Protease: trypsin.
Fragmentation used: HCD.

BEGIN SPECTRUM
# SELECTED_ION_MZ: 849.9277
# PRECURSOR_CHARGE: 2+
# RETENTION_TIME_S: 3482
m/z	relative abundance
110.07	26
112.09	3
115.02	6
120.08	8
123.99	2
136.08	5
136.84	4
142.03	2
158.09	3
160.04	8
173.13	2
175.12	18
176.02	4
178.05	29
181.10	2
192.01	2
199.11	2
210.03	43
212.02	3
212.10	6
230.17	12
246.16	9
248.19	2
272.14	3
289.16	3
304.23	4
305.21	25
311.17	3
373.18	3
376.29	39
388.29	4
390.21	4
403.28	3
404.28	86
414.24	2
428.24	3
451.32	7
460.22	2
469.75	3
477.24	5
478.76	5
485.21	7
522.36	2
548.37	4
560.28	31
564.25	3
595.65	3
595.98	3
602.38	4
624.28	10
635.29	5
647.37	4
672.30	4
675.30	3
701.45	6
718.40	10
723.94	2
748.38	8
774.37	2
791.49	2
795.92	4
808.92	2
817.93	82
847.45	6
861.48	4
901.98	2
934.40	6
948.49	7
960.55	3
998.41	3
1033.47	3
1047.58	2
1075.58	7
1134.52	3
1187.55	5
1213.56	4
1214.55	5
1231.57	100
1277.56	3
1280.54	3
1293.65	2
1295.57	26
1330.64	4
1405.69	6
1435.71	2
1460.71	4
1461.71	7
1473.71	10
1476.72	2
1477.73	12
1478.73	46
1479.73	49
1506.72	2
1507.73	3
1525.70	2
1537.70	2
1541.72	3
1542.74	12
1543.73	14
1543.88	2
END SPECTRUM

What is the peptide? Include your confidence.
[TMTpro]-VPTVC[Carbamidomethyl]VDM[Oxidation]STNR (0.99)

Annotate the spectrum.
175.12,y1+
289.16,y2+
390.21,y3+
477.24,y4+
624.28,y5+
998.41,y8+
1295.57,y11+
404.28,b1+
602.38,b3+
701.45,b4+
861.48,b5+
960.55,b6+
1075.58,b7+
158.09,y1-NH3+
272.14,y2-NH3+
373.18,y3-NH3+
460.22,y4-NH3+
560.28,y5-CH4SO+
675.30,y6-CH4SO+
774.37,y7-CH4SO+
934.40,y8-CH4SO+
1033.47,y9-CH4SO+
1134.52,y10-CH4SO+
1231.57,y11-CH4SO+
1277.56,y11-H2O+
1506.72,b11-H2O+
376.29,a1+
1047.58,a7+
817.93,prec-CH4SO++
672.30,internal PTVC[Carbamidomethyl]VD
112.09,imm R-NH3
305.21,intact tag
1507.73,b11-H2O+ isotope

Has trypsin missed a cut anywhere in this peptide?
Zero.